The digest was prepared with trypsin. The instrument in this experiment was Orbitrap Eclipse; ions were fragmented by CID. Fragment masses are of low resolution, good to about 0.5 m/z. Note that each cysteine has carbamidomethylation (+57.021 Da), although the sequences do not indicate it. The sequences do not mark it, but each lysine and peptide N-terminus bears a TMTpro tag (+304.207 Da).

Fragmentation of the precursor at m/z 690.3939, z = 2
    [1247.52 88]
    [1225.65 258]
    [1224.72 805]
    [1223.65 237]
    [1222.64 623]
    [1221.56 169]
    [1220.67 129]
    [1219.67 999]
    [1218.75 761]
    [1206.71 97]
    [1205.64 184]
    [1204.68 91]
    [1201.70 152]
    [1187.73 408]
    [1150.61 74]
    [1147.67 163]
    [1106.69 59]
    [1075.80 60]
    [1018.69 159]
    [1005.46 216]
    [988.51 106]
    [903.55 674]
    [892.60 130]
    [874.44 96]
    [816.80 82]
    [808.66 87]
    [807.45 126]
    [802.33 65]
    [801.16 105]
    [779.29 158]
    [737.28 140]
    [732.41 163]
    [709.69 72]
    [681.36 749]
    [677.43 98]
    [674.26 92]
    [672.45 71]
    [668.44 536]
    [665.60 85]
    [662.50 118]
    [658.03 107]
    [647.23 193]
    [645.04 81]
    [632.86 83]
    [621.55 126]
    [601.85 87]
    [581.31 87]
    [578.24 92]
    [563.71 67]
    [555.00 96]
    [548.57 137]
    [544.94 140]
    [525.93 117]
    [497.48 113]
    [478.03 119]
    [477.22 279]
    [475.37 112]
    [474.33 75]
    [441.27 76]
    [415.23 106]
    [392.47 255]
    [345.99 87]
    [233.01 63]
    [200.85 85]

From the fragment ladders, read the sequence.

Neutral precursor mass: 1378.773 Da, from m/z 690.3939 at charge 2+.

We read the b series from the N-terminus, starting from a proton (1.007):
b2 477.22: +476.21 = maybe A + T, or D + G, after taking off the terminal +304.21; order not shown
b3 578.24: +101.02 = T
b5 779.29: +201.05 = maybe N + S; order not shown
b6 892.60: +113.31 = L/I
b7 1005.46: +112.86 = L/I
b8 1106.69: +101.23 = T
b9 1205.64: +98.95 = V
What is left from the last b ion to MH+ less water: 156.13 = R

Result: (476.21 Da)T(201.05 Da)LLTVR, incomplete where a mass is shown. Read L as L or I.

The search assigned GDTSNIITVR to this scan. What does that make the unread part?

The gap of 476.21 is (+304.21)-GD, calculated 476.256.
The gap of 201.05 is SN, calculated 201.075.
Its calculated mass is 1378.774 Da, and the precursor gives 1378.773.

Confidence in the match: near certain
Identified fragments: 903.55 (y8), 1018.69 (y9), 477.22 (b2), 578.24 (b3), 779.29 (b5), 892.60 (b6), 1005.46 (b7), 1106.69 (b8), 1205.64 (b9), 647.23 (b4-H2O), 874.44 (b6-H2O), 988.51 (b7-NH3), 1187.73 (b9-H2O), 681.36 (parent-H2O^2), 478.03 (b2 iso1), 1206.71 (b9 iso1)